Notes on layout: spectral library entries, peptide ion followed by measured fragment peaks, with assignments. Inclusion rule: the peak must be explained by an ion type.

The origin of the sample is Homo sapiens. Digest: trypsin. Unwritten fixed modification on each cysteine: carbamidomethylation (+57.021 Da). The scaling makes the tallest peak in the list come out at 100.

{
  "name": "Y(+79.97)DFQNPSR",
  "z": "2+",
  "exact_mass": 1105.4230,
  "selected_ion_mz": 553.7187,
  "ms2": [[341.194, 8, "y3-H2O"], [359.061, 33, "b2"], [359.201, 43, "y3"], [473.247, 100, "y4"], [506.135, 10, "b3"], [583.293, 7, "y5-H2O"], [584.277, 14, "y5-NH3"], [601.304, 51, "y5"], [616.183, 7, "b4-H2O"], [634.194, 8, "b4"], [748.237, 19, "b5"], [748.368, 34, "y6"], [863.410, 7, "y7"]]
}
P(correct): 0.99

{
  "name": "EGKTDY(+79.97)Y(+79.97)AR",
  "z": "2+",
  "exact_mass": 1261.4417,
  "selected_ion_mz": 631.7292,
  "ms2": [[315.171, 5, "b3"], [538.697, 3, "y7++"], [567.206, 14, "y8++"], [582.738, 6, "precursor-H3PO4++"], [622.725, 100, "precursor-H2O++"], [732.213, 6, "y4"], [847.250, 10, "y5"], [930.277, 4, "y6-H2O"], [948.285, 7, "y6"]]
}
P(correct): 0.99

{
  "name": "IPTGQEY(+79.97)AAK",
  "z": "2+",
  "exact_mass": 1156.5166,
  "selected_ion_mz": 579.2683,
  "ms2": [[369.207, 3, "b4"], [423.676, 5, "y7++"], [522.724, 100, "y9++"], [532.215, 6, "y4"], [570.268, 8, "precursor-H2O++"], [661.263, 3, "y5"], [756.262, 3, "PTGQEY(+79.97) internal"], [772.289, 2, "y6-NH3"], [829.305, 4, "y7-NH3"], [846.338, 7, "y7"], [940.396, 3, "b8"], [947.391, 24, "y8"], [1011.410, 4, "b9"], [1044.440, 2, "y9"]]
}
P(correct): 0.99

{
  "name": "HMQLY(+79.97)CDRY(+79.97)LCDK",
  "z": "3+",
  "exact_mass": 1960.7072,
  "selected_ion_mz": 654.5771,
  "ms2": [[269.106, 20, "b2"], [397.167, 16, "b3"], [422.166, 48, "y3"], [592.719, 16, "b8++"], [648.574, 23, "precursor-H2O+++"], [648.904, 100, "precursor-NH3+++"], [726.741, 15, "y9++"], [770.776, 20, "b10++"], [774.277, 15, "y10-H2O++"], [838.311, 30, "y11-H2O++"], [838.804, 57, "y11-NH3++"], [847.311, 47, "y11++"], [908.305, 15, "b12++"], [912.827, 42, "y12++"], [913.330, 73, "y12++ 13C"]]
}
P(correct): 0.99